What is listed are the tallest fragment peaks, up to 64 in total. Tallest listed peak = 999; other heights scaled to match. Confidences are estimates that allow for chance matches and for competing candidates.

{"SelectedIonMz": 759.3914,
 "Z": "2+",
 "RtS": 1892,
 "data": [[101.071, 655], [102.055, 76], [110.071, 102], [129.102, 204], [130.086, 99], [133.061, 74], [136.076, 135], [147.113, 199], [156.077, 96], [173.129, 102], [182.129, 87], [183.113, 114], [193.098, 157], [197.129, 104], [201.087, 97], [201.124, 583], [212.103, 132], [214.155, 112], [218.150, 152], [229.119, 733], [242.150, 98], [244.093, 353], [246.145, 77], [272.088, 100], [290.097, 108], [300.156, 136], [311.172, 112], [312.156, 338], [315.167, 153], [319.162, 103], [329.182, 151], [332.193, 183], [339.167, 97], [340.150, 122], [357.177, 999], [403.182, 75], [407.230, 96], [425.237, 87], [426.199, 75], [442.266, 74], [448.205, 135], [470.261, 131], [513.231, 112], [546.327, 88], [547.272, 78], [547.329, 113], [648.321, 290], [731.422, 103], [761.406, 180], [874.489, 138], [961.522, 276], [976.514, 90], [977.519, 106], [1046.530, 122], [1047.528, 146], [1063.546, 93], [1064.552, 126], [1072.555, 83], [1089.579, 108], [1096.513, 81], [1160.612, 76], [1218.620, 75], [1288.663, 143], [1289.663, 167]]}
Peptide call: VEAEQSLITVEGDK (0.99)
Molecular formula: C64H108N16O26; Monoisotopic mass: 1516.7621 Da; Matched intensity: 44%; Cleavages seen: 11 of 13; Precursor neutral mass: 1516.768 Da
Fragment ions:
229.119  b2
101.071  imm(Q)
201.124  a2
648.321  y6
961.522  y9
129.102  y1-H2O
147.113  y1
761.406  y7
1289.663  y12
329.182  internal QSL
874.489  y8
300.156  b3
448.205  y4
311.172  internal QSL-H2O
1089.579  y10
319.162  y3
130.086  y1-NH3
1072.555  y10-NH3
547.272  y5
102.055  imm(E)
1218.620  y11
442.266  internal QSLI

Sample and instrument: Enzyme used for proteolysis: trypsin. For these spectra the fragmentation method was HCD.